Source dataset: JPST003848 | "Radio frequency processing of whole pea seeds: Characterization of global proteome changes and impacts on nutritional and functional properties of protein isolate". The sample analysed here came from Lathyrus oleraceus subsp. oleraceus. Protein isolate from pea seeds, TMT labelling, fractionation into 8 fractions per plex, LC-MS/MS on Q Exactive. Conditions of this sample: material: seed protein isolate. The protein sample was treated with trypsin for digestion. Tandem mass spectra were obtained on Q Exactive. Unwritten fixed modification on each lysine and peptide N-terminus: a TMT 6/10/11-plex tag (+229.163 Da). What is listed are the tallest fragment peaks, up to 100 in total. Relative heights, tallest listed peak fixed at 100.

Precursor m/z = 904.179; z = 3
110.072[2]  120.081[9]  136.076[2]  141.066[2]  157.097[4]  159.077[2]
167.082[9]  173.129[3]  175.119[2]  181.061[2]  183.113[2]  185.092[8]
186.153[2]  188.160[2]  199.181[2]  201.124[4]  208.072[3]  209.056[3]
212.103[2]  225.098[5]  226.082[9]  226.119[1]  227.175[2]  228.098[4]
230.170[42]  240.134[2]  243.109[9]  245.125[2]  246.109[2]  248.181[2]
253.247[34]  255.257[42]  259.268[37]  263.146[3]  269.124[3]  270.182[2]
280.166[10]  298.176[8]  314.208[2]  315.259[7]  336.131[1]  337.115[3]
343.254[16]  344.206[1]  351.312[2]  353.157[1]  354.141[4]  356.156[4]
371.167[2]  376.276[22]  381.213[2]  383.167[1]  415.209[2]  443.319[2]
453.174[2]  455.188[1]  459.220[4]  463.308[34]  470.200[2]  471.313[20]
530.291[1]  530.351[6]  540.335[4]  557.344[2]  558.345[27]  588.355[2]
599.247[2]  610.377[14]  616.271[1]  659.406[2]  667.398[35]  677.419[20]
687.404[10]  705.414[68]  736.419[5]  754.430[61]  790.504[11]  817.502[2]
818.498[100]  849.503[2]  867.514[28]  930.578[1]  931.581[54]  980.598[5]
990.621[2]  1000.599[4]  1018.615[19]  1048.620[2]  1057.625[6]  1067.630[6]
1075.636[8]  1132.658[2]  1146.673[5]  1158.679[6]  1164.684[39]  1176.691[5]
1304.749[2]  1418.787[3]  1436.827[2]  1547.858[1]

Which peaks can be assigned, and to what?
* 376.276 = y1 +K
* 463.308 = y2 +S
* 610.377 = y3 +F
* 667.398 = y4 +G
* 754.430 = y5 +S
* 867.514 = y6 +L
* 980.598 = y7 +L
* 1067.630 = y8 +S
* 1164.684 = y9 +P
* 343.254 = b1 +L
* 471.313 = b2 +Q
* 558.345 = b3 +S
* 705.414 = b4 +F
* 818.498 = b5 +L
* 931.581 = b6 +L
* 1018.615 = b7 +S
* 1075.636 = b8 +G
* 1176.691 = b9 +T
* 1304.749 = b10 +Q
* 1418.787 = b11 +N
* 736.419 = y5-H2O
* 849.503 = y6-H2O
* 1146.673 = y9-H2O
* 540.335 = b3-H2O
* 687.404 = b4-H2O
* 1000.599 = b7-H2O
* 1057.625 = b8-H2O
* 1158.679 = b9-H2O
* 315.259 = a1
* 443.319 = a2
* 530.351 = a3
* 677.419 = a4
* 790.504 = a5
* 990.621 = a7
* 141.066 = int. GT-H2O
* 157.097 = int. PS-CO
* 159.077 = int. GT
* 167.082 = int. PS-H2O
* 173.129 = int. LS-CO
* 183.113 = int. LS-H2O
* 185.092 = int. PS
* 199.181 = int. LL-CO
* 201.124 = int. LS
* 226.119 = int. QP
* 227.175 = int. LL
* 228.098 = int. SGT-H2O
* 243.109 = int. QN
* 246.109 = int. SGT
* 280.166 = int. PSL-H2O
* 298.176 = int. PSL
* 314.208 = int. LLS
* 371.167 = int. QNQ
* 120.081 = immonium F
* 230.170 = cleaved tag

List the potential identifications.
LQSFLLSGTQNQPSLLSGFSK
Probability correct: 0.99